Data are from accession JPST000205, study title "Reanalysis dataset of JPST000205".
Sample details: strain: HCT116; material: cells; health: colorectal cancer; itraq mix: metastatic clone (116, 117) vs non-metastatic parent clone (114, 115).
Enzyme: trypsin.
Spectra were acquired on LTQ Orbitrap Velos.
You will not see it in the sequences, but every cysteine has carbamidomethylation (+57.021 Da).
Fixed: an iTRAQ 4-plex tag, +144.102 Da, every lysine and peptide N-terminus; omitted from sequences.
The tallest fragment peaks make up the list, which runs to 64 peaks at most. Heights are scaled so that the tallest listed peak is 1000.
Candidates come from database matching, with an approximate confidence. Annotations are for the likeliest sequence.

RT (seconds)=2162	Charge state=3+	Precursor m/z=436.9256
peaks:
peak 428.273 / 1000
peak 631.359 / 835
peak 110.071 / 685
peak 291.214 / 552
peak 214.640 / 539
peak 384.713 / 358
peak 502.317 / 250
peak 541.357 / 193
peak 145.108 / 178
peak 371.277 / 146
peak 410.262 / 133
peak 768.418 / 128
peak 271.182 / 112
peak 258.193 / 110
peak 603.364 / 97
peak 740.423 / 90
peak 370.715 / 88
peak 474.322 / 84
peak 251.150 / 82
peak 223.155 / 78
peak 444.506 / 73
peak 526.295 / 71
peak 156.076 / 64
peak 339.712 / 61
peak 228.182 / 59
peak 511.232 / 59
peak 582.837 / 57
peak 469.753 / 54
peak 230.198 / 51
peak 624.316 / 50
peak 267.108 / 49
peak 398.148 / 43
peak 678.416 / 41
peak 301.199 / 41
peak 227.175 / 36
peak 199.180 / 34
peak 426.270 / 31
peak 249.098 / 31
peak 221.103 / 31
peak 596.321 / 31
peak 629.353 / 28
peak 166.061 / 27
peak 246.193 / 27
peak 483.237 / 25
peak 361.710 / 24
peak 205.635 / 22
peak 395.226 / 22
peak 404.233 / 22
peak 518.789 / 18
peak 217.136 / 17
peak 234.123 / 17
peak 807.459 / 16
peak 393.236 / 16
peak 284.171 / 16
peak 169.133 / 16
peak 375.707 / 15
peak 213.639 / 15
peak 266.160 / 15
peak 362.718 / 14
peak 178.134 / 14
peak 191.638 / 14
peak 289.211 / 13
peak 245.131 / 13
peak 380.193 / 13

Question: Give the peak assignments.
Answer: 428.273 (y(2)); 631.359 (b(4)); 110.071 (imm(H)); 291.214 (y(1)); 214.640 (y(2)^2); 384.713 (b(5)^2); 502.317 (b(3)); 541.357 (y(3)); 145.108 (intact tag); 371.277 (b(2)); 410.262 (y(2)-H2O); 768.418 (b(5)); 271.182 (y(3)^2); 258.193 (b(1)); 603.364 (a(4)); 740.423 (a(5)); 474.322 (a(3)); 251.150 (int(HI)); 223.155 (int(HI-CO)); 526.295 (y(7)^2); 339.712 (y(4)^2); 511.232 (int(LMEH)); 469.753 (y(6)^2); 230.198 (a(1)); 267.108 (int(EH)); 398.148 (int(MEH)); 678.416 (y(4)); 249.098 (int(EH-H2O)); 395.226 (y(5)-H2O^2); 404.233 (y(5)^2); 217.136 (int(LM-CO)); 807.459 (y(5)); 375.707 (b(5)-H2O^2); 245.131 (int(LM)); 380.193 (int(EHI))

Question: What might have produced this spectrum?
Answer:
1. ILMEHIHK (99%)

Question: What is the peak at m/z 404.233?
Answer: That peak, m/z 404.233, is y(5)^2: the last 5 residues (EHIHK), charge 2+.